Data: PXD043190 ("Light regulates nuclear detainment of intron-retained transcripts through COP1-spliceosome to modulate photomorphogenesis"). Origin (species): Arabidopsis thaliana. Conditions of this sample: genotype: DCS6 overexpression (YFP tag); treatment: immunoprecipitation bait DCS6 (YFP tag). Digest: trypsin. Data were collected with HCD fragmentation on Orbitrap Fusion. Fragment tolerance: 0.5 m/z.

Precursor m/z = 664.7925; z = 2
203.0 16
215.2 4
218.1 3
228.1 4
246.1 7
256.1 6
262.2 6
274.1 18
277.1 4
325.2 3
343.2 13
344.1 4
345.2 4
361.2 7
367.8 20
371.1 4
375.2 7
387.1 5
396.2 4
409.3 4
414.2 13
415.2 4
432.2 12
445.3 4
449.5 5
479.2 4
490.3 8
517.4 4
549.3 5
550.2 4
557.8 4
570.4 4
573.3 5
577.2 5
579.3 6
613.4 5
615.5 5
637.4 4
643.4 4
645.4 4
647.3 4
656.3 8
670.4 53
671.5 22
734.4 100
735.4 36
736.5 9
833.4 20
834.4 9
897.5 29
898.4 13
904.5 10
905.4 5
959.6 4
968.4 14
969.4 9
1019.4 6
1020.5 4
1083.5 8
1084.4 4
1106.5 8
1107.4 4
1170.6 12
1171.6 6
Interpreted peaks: 262.2 = y2, 375.2 = y3, 490.3 = y4, 637.4 = y5, 734.4 = y6, 367.8 = y6²⁺, 897.5 = y7, 968.4 = y8, 1083.5 = y9, 1170.6 = y10, 246.1 = b3, 361.2 = b4, 432.2 = b5, 228.1 = b3-H2O, 343.2 = b4-H2O, 414.2 = b5-H2O, 577.2 = b6-H2O, 218.1 = a3, 735.4 = y6 iso1, 898.4 = y7 iso1, 969.4 = y8 iso1, 1084.4 = y9 iso1, 1171.6 = y10 iso1
Candidate: SASDAYPM[Oxidation]DISR [0.99]
PTMs: oxidation on M8; Theoretical neutral mass: 1327.5714 Da; Mass error: -0.7 ppm; Share of listed intensity explained: 53%; Backbone bonds with an ion: 9 of 11; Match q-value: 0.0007; Measured neutral mass: 1327.570 Da; Specificity: one end was not made by the enzyme; Residues whose order the peaks leave open: S1-A2, S11-R12